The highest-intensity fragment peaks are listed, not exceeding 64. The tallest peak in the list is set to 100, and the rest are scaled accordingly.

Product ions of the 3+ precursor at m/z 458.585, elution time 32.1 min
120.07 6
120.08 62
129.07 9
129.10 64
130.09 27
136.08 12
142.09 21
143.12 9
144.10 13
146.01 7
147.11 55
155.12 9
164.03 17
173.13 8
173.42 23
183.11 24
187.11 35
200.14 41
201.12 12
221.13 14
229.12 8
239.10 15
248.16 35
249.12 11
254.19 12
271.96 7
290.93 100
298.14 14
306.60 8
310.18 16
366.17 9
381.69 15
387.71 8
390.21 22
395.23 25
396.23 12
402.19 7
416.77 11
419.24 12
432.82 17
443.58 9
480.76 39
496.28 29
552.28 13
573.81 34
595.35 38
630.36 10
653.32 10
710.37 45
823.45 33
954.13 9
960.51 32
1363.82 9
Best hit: NLK(cm)HIDVTFTK
Probability correct: 0.75
Alternative assignments: other (0.25)
Precursor neutral mass: 1372.733 Da
Annotation: 120.08 [Imm-F] | 129.10 [y1-H2O] | 130.09 [y1-NH3] | 147.11 [y1] | 173.13 [internal VT-CO] | 183.11 [internal VT-H2O] | 200.14 [a2] | 201.12 [internal VT] | 221.13 [internal TF-CO] | 229.12 [internal ID] | 248.16 [y2] | 249.12 [internal TF] | 366.17 [internal HID] | 381.69 [b6-NH3++] | 390.21 [b6++] | 395.23 [y3] | 396.23 [b3-H2O] | 480.76 [y8++] | 496.28 [y4] | 552.28 [internal K(cm)HID] | 573.81 [y9++] | 595.35 [y5] | 630.36 [y10++] | 710.37 [y6] | 823.45 [y7] | 960.51 [y8]

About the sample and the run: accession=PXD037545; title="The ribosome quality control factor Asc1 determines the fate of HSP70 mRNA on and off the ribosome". The sample was obtained from Saccharomyces cerevisiae. The sample: strain: BY4741; material: cell lysate; genotype: Asc1-3xFLAG tagged; treatment: heat shock 42°C; time: 1 h; medium: YPD; extract: anti-FLAG immunoprecipitation. The digest was prepared with trypsin. Tandem mass spectra were obtained on Orbitrap Fusion.